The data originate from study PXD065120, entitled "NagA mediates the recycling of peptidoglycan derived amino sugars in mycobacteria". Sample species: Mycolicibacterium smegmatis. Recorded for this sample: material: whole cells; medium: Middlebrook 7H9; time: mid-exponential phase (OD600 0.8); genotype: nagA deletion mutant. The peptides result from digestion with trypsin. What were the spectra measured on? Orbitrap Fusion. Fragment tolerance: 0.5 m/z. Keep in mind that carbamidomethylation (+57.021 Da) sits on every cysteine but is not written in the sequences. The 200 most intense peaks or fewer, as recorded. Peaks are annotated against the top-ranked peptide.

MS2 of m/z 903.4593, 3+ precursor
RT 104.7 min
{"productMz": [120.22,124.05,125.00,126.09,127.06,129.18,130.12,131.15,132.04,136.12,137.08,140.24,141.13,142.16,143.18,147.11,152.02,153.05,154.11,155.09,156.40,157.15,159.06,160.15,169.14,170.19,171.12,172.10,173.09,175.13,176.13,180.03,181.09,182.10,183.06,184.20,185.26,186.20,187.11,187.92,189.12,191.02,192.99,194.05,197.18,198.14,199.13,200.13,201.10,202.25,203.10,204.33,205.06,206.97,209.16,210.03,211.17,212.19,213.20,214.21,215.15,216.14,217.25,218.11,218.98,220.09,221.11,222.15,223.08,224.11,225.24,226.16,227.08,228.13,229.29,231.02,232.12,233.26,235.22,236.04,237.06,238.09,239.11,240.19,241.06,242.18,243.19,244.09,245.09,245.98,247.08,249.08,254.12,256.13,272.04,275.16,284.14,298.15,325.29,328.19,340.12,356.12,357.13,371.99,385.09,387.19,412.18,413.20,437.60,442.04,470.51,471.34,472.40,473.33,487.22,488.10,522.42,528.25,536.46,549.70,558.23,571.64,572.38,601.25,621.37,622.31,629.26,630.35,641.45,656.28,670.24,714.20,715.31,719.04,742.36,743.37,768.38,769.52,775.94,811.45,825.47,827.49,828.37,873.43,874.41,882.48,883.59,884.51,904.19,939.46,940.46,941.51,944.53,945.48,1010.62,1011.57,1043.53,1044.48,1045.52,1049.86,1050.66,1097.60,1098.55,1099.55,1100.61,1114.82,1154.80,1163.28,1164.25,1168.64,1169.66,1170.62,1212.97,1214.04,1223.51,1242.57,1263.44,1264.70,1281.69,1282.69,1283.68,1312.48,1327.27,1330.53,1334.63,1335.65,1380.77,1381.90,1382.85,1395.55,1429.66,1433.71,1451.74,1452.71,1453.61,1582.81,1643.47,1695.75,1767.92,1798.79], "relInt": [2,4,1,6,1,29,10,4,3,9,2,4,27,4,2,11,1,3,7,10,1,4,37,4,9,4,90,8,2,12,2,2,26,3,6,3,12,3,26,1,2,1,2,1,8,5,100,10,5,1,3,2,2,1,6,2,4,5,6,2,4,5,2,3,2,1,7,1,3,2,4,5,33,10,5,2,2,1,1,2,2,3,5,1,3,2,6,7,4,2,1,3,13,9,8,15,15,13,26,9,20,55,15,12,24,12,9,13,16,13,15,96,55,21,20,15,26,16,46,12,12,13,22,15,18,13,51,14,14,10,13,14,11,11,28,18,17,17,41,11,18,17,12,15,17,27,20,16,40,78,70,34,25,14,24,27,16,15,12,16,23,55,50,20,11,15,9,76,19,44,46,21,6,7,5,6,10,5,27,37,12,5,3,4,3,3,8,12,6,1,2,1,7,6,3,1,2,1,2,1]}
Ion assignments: 147.11 y1 +K; 275.16 y2 +K; 471.34 y4 +PV; 768.38 y7 +PAE; 825.47 y8 +G; 413.20 y8++; 882.48 y9 +G; 939.46 y10 +G; 470.51 y10++; 1097.60 y12 +SA; 1168.64 y13 +A; 641.45 y14++ +L; 1380.77 y15 +V; 1451.74 y16 +A; 1049.86 y22++; 187.11 b2 +GE; 284.14 b3 +P; 385.09 b4 +T; 629.26 b12++; 1264.70 y14-NH3; 169.14 b2-H2O; 159.06 a2; 256.13 a3; 1010.62 y11 or b22-H2O++; 1281.69 y14 or b27++; 1452.71 y16 M+1
Interpretation: GEPTPEEMAALMAVLASAGGGPAEPVKK (prob. 0.98)
Mods: none
Calculated monoisotopic mass: 2707.3561 Da
Mass error: -0.0 ppm
Bond coverage: 16 of 27
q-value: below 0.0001
Taxon: Mycolicibacterium smegmatis